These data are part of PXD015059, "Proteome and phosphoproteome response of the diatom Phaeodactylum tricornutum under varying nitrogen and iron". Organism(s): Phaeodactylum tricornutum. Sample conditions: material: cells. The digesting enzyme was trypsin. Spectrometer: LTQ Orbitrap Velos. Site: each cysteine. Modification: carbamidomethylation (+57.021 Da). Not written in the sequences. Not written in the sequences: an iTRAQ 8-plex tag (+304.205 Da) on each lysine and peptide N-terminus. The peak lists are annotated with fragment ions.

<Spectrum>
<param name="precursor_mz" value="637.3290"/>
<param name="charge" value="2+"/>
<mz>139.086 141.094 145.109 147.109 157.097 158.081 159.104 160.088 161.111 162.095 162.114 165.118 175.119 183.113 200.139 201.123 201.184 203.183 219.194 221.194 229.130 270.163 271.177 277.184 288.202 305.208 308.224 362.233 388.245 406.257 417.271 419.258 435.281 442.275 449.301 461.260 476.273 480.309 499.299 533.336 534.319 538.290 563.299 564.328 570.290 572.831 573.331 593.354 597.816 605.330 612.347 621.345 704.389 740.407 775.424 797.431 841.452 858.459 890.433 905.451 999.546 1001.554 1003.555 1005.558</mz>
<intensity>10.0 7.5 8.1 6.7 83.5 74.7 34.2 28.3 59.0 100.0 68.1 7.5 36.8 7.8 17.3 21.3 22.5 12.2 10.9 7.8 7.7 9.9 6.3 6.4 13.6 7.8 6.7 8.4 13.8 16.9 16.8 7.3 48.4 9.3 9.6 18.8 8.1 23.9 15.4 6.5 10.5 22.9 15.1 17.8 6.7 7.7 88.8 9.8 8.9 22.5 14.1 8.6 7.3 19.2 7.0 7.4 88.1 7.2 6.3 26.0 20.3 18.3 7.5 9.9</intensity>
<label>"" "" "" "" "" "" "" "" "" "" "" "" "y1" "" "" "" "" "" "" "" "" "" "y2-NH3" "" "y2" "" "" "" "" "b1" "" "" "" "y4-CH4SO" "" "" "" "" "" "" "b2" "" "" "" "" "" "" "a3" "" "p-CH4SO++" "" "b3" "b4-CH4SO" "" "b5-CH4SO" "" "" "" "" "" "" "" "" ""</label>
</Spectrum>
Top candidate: TQSM(ox)AM(ox)LR (90%)
Mods: oxidation on M4 and oxidation on M6
Molecular formula: C44[13C]7H92N15[15N]O17S2
Theoretical neutral mass: 1272.6473 Da
Share of listed intensity explained: 11%
Protein's organism: Phaeodactylum tricornutum
Residues whose order the peaks leave open: M4-M6